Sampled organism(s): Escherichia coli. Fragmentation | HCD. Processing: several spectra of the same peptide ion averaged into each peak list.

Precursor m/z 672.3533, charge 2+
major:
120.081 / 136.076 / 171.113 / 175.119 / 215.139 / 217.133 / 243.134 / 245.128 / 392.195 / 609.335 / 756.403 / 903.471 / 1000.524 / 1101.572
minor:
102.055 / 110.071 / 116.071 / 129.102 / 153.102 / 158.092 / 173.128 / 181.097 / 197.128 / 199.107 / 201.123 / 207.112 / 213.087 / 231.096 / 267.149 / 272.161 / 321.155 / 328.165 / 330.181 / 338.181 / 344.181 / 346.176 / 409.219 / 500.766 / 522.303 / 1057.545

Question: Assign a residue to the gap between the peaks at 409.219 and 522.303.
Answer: The two peaks differ by 113.084; this matches leucine or isoleucine (L/I), residue mass 113.084.

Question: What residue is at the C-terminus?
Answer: R = arginine.

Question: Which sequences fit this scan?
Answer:
1. IETPFFSLAYR | 0.99

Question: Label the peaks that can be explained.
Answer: {"imm E": 102.06, "imm F": 120.08, "imm Y": 136.08, "y1-NH3": 158.09, "internal TP-CO": 171.11, "internal SL-CO": 173.13, "y1": 175.12, "internal TP-H2O": 181.10, "internal TP": 199.11, "internal SL": 201.12, "internal ET-H2O": 213.09, "a2": 215.14, "internal PF-CO": 217.13, "internal ET": 231.10, "b2": 243.13, "internal PF": 245.13, "internal SLA": 272.16, "y2-NH3": 321.16, "internal TPF-H2O": 328.17, "y2": 338.18, "b3": 344.18, "internal TPF": 346.18, "y3-NH3": 392.20, "y3": 409.22, "y8(2+)": 500.77, "y4": 522.30, "y5": 609.34, "y6": 756.40, "y7": 903.47, "y8": 1000.52, "y9": 1101.57}

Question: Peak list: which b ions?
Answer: b2 and b3.

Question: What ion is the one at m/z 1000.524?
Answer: Peak at m/z 1000.524, assigned y8: the last 8 residues (PFFSLAYR), charge 1+.